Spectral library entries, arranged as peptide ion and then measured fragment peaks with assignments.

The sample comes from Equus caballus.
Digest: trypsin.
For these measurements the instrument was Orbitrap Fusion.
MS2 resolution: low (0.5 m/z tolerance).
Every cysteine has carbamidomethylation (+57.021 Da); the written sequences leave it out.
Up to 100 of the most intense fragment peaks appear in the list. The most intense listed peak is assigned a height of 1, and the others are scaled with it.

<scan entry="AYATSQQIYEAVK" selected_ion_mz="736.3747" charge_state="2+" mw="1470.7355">
<masses>476.23 569.00 569.81 600.88 604.46 609.34 613.55 614.50 617.02 619.42 620.11 630.18 634.07 639.48 640.72 642.38 644.39 654.45 657.01 662.21 670.58 672.31 673.23 674.34 676.18 679.30 681.37 683.19 686.41 689.36 691.35 692.17 694.14 695.06 696.99 699.66 700.56 701.45 704.22 705.29 707.55 708.66 710.28 711.43 713.61 714.72 715.80 716.79 717.49 718.31 719.07 719.89 721.05 722.09 723.99 724.95 727.08 727.98 728.71 729.93 742.49 760.74 772.12 796.75 798.63 801.20 802.60 807.08 811.03 812.53 817.42 827.51 833.32 837.57 838.34 848.04 850.64 853.17 855.00 863.45 883.45 886.98 895.49 896.62 899.53 902.85 909.66 910.56 913.89 915.34 920.96 936.41 937.30 950.60 978.57 1065.60 1136.50 1166.76 1325.74 1326.72</masses>
<heights>0.06 0.22 0.06 0.06 0.06 0.09 0.07 0.08 0.08 0.10 0.06 0.07 0.14 0.08 0.07 0.06 0.08 0.07 0.06 0.08 0.08 0.16 0.06 0.06 0.07 0.18 0.15 0.08 0.08 0.06 0.14 0.08 0.06 0.10 0.08 0.07 0.18 0.16 0.09 0.19 0.11 0.13 0.13 0.13 0.21 0.16 0.14 0.08 0.06 0.75 0.35 0.15 0.10 0.39 0.22 0.17 1.00 0.34 0.11 0.14 0.06 0.07 0.07 0.07 0.10 0.09 0.09 0.07 0.06 0.07 0.08 0.08 0.09 0.06 0.07 0.09 0.08 0.07 0.07 0.06 0.10 0.08 0.06 0.09 0.09 0.07 0.06 0.06 0.09 0.07 0.06 0.06 0.07 0.08 0.07 0.10 0.07 0.08 0.13 0.06</heights>
<ion>"b_5-H2O" "" "" "" "" "y_5" "" "" "" "y_11 2+" "" "" "" "" "" "" "" "" "" "" "" "" "" "" "" "" "" "" "" "" "" "" "" "" "" "" "" "" "" "" "" "" "" "" "" "" "" "" "" "" "" "" "" "y_6" "" "" "precursor-H2O 2+" "" "" "" "" "" "" "" "" "" "" "" "" "" "" "" "" "" "" "" "y_7" "" "" "b_8" "" "" "" "" "" "" "" "" "" "" "" "" "" "" "y_8" "y_9" "" "y_10" "b_12" "b_12 13C"</ion>
</scan>
Estimated confidence: 0.99

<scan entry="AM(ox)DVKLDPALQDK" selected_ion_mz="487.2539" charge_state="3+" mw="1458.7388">
<masses>199.16 202.01 219.11 334.12 336.24 337.27 358.31 363.65 373.25 387.05 390.06 392.55 393.71 395.28 405.15 407.78 420.51 425.21 426.26 430.37 433.20 436.44 442.46 443.65 444.49 452.39 454.45 455.35 456.32 457.57 460.30 461.20 463.60 464.50 466.04 467.46 469.17 470.20 471.96 473.01 473.98 475.20 476.02 477.11 477.92 478.92 479.74 480.85 481.63 503.32 504.39 514.49 522.57 524.40 529.29 530.31 534.11 535.61 538.29 541.99 548.38 549.36 550.31 554.66 561.39 562.45 563.99 567.27 568.40 571.39 572.47 573.45 574.37 580.72 582.93 587.57 588.43 591.15 591.91 616.67 621.53 622.60 623.67 624.40 629.04 630.19 637.04 637.84 656.66 657.34 671.35 672.33 673.29 674.34 695.08 774.43 775.39 786.36 789.37 790.34</masses>
<heights>0.04 0.04 0.08 0.05 0.54 0.03 0.03 0.03 0.03 0.04 0.06 0.03 0.10 0.75 0.03 0.03 0.04 0.04 0.03 0.04 0.06 0.05 0.06 0.07 0.03 0.12 0.10 0.08 0.05 0.04 0.05 0.03 0.12 0.04 0.51 0.04 0.14 0.06 0.07 0.05 0.04 0.21 0.08 0.09 0.36 0.23 0.08 0.37 0.14 0.18 0.05 0.07 0.03 0.04 0.05 0.03 0.04 0.05 0.03 0.03 0.03 0.03 0.03 0.03 0.03 0.03 0.16 0.04 0.04 0.08 0.07 0.03 0.12 0.03 0.03 0.06 0.03 0.09 0.06 0.03 1.00 0.15 0.09 0.03 0.04 0.04 0.07 0.07 0.03 0.03 0.49 0.11 0.07 0.06 0.11 0.08 0.03 0.03 0.20 0.06</heights>
<ion>"" "" "b_2" "b_3" "y_6 2+" "" "" "" "" "" "" "" "y_7 2+" "b_7 2+" "" "" "" "" "" "" "b_4" "" "" "" "" "" "" "" "" "" "" "" "" "" "" "" "" "" "" "" "" "" "" "" "" "" "" "" "" "y_4" "y_4 13C" "" "" "" "" "" "" "" "" "" "" "" "" "" "" "" "y_10 2+" "" "" "" "" "" "y_5" "" "" "" "" "" "" "" "y_11 2+" "" "" "" "" "" "" "" "" "" "y_6" "y_6 13C" "" "" "y_12 2+" "" "" "y_7" "b_7" "b_7 13C"</ion>
</scan>
Estimated confidence: 0.99

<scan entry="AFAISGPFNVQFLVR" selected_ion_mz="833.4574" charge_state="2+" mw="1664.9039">
<masses>290.11 359.22 375.23 377.10 387.21 403.24 404.22 413.24 416.18 417.21 427.20 434.23 439.21 441.26 443.10 444.15 445.16 446.22 455.19 457.23 459.21 460.30 462.27 471.22 472.16 473.25 474.26 476.28 490.19 515.28 519.28 529.33 534.33 547.26 560.53 632.57 652.39 662.39 663.31 689.00 689.90 703.41 724.55 725.40 759.13 761.46 762.51 767.56 769.44 773.35 774.34 778.85 780.30 786.18 788.40 791.44 794.88 795.65 797.70 798.61 799.58 801.15 802.39 803.62 804.49 806.81 811.42 813.49 814.31 815.35 816.33 817.21 819.15 824.69 825.54 875.40 876.31 900.23 927.97 928.74 930.27 930.97 935.86 973.04 1002.92 1004.38 1005.42 1034.46 1119.54 1120.52 1121.53 1132.56 1176.57 1177.58 1178.54 1263.59 1264.58 1265.60 1491.70 1492.70</masses>
<heights>0.09 0.07 0.08 0.05 0.07 0.11 0.04 0.06 0.07 0.06 0.05 0.06 0.07 0.05 0.05 0.05 0.09 0.04 0.05 0.05 0.05 0.05 0.07 0.06 0.07 0.07 0.04 0.04 0.11 0.04 0.04 0.09 0.12 0.11 0.04 0.12 0.06 0.16 0.08 0.25 0.05 0.05 0.20 0.07 0.06 0.08 0.07 0.04 0.04 0.05 0.10 0.05 0.05 0.06 0.07 0.05 0.07 0.06 1.00 0.14 0.04 0.11 0.06 0.05 0.06 0.05 0.04 0.06 0.10 0.56 0.41 0.07 0.05 0.14 0.06 0.05 0.05 0.04 0.04 0.04 0.11 0.06 0.04 0.04 0.07 0.11 0.07 0.04 0.38 0.25 0.04 0.06 0.46 0.31 0.08 0.58 0.38 0.13 0.09 0.06</heights>
<ion>"b_3" "" "a_4" "" "y_3" "b_4" "b_4 13C" "" "" "" "" "" "" "" "" "" "" "" "" "" "" "" "a_5" "" "b_5-H2O" "" "" "" "b_5" "" "a_6" "b_6-H2O" "y_4" "b_6" "" "y_11 2+" "" "y_5" "y_5 13C" "y_12 2+" "" "" "y_13 2+" "" "" "y_6" "" "" "" "b_8-H2O" "b_8-NH3" "" "" "" "" "b_8" "" "" "y_14 2+" "" "" "" "" "" "" "" "" "" "" "" "" "" "" "precursor-H2O 2+" "" "y_7" "" "" "" "" "" "" "" "" "" "b_10" "" "" "y_9" "y_9 13C" "" "b_11" "y_10" "y_10 13C" "" "y_11" "y_11 13C" "" "b_14" "b_14 13C"</ion>
</scan>
Estimated confidence: 0.99